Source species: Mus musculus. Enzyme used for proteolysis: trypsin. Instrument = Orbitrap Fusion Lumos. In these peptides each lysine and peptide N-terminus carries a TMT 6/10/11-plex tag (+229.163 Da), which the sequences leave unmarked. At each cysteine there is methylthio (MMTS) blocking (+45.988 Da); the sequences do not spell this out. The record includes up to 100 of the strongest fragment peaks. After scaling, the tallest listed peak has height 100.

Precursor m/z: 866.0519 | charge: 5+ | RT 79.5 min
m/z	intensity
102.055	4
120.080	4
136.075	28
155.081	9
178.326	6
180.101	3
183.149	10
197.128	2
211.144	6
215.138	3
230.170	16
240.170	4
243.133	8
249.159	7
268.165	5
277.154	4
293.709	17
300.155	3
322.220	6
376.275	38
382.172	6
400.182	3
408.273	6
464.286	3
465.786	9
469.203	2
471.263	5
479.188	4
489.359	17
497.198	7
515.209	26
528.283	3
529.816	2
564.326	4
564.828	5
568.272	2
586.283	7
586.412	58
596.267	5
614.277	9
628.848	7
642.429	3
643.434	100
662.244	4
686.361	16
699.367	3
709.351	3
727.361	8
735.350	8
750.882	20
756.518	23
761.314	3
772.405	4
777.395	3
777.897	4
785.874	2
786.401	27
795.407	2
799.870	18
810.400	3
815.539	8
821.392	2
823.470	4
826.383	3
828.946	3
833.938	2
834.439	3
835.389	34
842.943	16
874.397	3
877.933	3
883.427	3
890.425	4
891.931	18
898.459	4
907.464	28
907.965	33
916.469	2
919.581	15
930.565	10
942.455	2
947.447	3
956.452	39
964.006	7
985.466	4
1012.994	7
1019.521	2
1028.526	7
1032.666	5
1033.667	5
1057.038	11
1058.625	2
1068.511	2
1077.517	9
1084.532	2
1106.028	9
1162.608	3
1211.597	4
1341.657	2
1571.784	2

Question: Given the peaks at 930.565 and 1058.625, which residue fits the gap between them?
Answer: Observed 128.060, residue mass 128.059, matched to glutamine (Q).

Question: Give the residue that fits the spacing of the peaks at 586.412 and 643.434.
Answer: The gap amounts to 57.022; the matching residue is glycine (G) at residue mass 57.021.

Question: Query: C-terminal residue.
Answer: The residue is lysine (K).

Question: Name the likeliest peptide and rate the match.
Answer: KLDDQS(+79.97)EDEALELEGPLIM(+15.99)PGSGTDVLYIGPLK (confidence 0.99)

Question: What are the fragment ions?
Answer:
y1: 376.275
y2: 489.359
y3: 586.412
y3 2+: 293.709
y4: 643.434
y4 2+: 322.220
y5: 756.518
y6: 919.581
y7: 1032.666
y14 2+: 823.470
b3: 815.539
b3 2+: 408.273
b4: 930.565
b4 2+: 465.786
b5: 1058.625
b5 2+: 529.816
b8 2+: 735.350
b9 2+: 799.870
b10 2+: 835.389
b11 2+: 891.931
b12 2+: 956.452
b13 2+: 1012.994
b14 2+: 1077.517
b15 2+: 1106.028
b6-H3PO4 2+: 564.326
b7-H3PO4 2+: 628.848
b8-H3PO4 2+: 686.361
b9-H3PO4 2+: 750.882
b10-H3PO4: 1571.784
b10-H3PO4 2+: 786.401
b10-H2O 2+: 826.383
b11-H3PO4 2+: 842.943
b12-H3PO4 2+: 907.464
b12-H2O 2+: 947.447
b13-H3PO4 2+: 964.006
b14-H3PO4 2+: 1028.526
b14-H2O 2+: 1068.511
b15-H3PO4 2+: 1057.038
GP internal: 155.081
PL-CO internal: 183.149
PL internal: 211.144
LE-CO internal: 215.138
LE internal: 243.133
LY-CO internal: 249.159
GPL internal: 268.165
LY internal: 277.154
LEG internal: 300.155
PGSGT internal: 400.182
PLIM(+15.99) internal: 471.263
PGSGTD internal: 515.209
imm(E): 102.055
imm(Y): 136.075
intact tag: 230.170
b6-H3PO4 2+ isotope: 564.828
b12-H3PO4 2+ isotope: 907.965
y7 isotope: 1033.667

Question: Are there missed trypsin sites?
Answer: Yes; the enzyme missed 1, after K1.